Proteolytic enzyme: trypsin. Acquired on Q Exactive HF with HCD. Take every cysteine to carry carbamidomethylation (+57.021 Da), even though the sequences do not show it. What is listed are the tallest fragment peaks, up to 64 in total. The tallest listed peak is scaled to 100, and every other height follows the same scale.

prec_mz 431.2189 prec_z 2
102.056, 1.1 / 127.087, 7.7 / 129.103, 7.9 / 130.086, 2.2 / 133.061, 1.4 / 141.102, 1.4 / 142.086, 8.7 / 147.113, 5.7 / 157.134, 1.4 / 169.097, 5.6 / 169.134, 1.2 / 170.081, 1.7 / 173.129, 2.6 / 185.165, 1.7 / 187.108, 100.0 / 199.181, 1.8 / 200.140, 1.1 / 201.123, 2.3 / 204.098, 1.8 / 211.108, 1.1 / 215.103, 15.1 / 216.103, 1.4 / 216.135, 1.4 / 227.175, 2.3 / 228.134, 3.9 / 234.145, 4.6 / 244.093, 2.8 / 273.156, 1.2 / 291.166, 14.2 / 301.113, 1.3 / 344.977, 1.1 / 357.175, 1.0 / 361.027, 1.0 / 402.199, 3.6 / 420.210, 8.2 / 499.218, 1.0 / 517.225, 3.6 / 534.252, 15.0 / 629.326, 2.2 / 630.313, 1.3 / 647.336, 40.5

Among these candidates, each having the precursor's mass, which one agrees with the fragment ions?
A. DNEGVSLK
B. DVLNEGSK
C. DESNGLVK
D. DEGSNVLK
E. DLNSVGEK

Choice B (DVLNEGSK). Matched b and y ions: 1 for A, 7 for B, 1 for C, 1 for D and 1 for E.

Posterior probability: 99%
Annotation: 147.113 [y1], 234.145 [y2], 291.166 [y3], 420.210 [y4], 534.252 [y5], 647.336 [y6], 215.103 [b2], 129.103 [y1-H2O], 130.086 [y1-NH3], 216.135 [y2-H2O], 273.156 [y3-H2O], 402.199 [y4-H2O], 517.225 [y5-NH3], 629.326 [y6-H2O], 630.313 [y6-NH3], 187.108 [a2], 200.140 [LN-CO internal], 228.134 [LN internal], 244.093 [NE internal], 301.113 [NEG internal], 357.175 [LNE internal], 102.056 [Imm-E]